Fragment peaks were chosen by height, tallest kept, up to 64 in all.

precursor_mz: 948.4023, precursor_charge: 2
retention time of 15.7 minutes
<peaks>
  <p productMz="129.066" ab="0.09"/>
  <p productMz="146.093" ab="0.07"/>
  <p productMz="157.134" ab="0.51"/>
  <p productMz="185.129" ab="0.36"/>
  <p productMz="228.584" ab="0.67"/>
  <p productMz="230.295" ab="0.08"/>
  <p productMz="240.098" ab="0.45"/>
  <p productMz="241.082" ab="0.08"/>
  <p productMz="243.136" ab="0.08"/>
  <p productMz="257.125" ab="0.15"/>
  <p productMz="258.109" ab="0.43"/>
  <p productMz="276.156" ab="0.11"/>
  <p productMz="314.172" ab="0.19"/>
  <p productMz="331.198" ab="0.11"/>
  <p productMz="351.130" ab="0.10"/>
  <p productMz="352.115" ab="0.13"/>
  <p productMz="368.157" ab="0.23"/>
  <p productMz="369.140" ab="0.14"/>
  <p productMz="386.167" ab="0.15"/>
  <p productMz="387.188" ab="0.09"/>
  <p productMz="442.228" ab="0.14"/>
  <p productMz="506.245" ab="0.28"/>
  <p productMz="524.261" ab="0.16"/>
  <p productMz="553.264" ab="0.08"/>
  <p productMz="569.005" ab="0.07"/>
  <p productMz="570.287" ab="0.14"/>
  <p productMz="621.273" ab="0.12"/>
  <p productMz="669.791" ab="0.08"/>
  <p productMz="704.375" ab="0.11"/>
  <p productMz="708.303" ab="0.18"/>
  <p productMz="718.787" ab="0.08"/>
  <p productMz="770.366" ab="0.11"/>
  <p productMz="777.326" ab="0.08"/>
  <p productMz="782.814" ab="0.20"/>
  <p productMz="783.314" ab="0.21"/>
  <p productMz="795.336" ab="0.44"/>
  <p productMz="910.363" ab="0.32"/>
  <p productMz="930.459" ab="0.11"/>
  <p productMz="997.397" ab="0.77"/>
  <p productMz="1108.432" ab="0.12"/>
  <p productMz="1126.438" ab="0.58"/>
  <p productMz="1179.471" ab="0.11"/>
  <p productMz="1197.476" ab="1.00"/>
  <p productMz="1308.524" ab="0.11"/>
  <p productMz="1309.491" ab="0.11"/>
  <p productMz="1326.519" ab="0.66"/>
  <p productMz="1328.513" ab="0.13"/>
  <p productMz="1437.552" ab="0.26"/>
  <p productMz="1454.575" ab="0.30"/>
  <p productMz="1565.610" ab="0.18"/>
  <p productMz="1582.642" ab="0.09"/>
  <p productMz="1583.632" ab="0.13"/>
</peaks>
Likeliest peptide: ALEQQEAESDSSDTEEK
Probability: 99%
Calculated monoisotopic mass: 1894.7916 Da | Mass error: -0.8 ppm | Intensity explained: 81% | Bonds covered: 13 of 16 | From protein: Protein MAK16 homolog (MAK16, Q9BXY0) | Location: 189-205 | Order taken from the database: A1-L2, T14-E15, E16-K17
Peaks accounted for:
1197.476: y11+
997.397: y9+
1326.519: y12+
1126.438: y10+
157.134: a2+
240.098: int(EQ-H2O)
795.336: y7+
258.109: int(EQ)
185.129: b2+
910.363: y8+
1454.575: y13+
506.245: y4+
1437.552: y13-NH3+
368.157: int(EQQ-H2O)
783.314: y14-NH3++
782.814: y14-H2O++
314.172: b3+
1565.610: y14-NH3+
708.303: y6+
386.167: int(EQQ)
257.125: int(QQ)
442.228: b4+
570.287: b5+
1583.632: y14+ isotope
621.273: y5+
1108.432: y10-H2O+
1309.491: y12-NH3+
276.156: y2+
770.366: b7+
1179.471: y11-H2O+
1582.642: y14+
387.188: y3-H2O+
243.136: int(LE)
553.264: b5-NH3+
777.326: y7-H2O+
718.787: y13-H2O++

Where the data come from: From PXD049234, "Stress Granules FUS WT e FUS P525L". Organism of origin: Homo sapiens. The enzyme used for digestion was trypsin. Measured on Orbitrap Exploris 480 (HCD).